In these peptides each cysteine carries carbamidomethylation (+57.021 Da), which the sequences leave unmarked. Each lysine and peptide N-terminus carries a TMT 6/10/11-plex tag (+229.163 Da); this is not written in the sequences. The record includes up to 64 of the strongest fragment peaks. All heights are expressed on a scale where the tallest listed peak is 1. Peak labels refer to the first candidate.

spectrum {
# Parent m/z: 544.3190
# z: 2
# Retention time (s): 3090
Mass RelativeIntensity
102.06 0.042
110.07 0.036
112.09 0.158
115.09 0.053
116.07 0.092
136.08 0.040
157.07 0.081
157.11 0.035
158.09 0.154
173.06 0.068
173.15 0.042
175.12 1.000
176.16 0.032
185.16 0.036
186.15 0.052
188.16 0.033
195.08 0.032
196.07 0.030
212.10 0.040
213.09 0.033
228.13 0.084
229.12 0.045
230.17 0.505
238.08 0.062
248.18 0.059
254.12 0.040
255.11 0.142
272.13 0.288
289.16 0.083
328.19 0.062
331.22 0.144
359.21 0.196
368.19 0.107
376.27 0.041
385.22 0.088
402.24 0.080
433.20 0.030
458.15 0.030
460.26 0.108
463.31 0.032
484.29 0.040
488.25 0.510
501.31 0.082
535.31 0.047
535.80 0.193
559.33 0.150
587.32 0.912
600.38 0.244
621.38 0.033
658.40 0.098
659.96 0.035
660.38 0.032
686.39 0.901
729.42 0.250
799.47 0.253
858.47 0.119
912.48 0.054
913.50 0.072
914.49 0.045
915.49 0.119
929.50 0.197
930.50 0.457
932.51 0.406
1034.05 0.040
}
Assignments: 175.12 = y1, 289.16 = y2, 402.24 = y3, 501.31 = y4, 600.38 = y5, 729.42 = y6, 359.21 = b1, 488.25 = b2, 587.32 = b3, 686.39 = b4, 799.47 = b5, 157.11 = y1-H2O, 158.09 = y1-NH3, 272.13 = y2-NH3, 385.22 = y3-NH3, 484.29 = y4-NH3, 331.22 = a1, 460.26 = a2, 559.33 = a3, 658.40 = a4, 535.31 = precursor-H2O++, 535.80 = precursor-NH3++, 228.13 = int(LN), 229.12 = int(EV), 328.19 = int(EVV), 102.06 = imm(E), 112.09 = imm(R-NH3), 230.17 = cleaved tag
Candidates:
1. EEVVLNR 0.99
Modified residues: only the fixed ones
Explained intensity: 70%
Backbone bonds with an ion: 6 of 6
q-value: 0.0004
Precursor neutral mass: 1086.623 Da

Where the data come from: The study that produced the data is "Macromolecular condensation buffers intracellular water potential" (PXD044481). The sample was prepared from Mus musculus. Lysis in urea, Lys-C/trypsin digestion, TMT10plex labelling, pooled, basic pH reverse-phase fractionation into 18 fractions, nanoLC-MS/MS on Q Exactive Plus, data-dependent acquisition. Sample details: material: primary lung fibroblasts; tmt channels: control, hypoosmotic, hyperosmotic, low temperature, high temperature (duplicates) mixed in one run. The proteins underwent trypsin digestion. For these spectra the fragmentation method was HCD.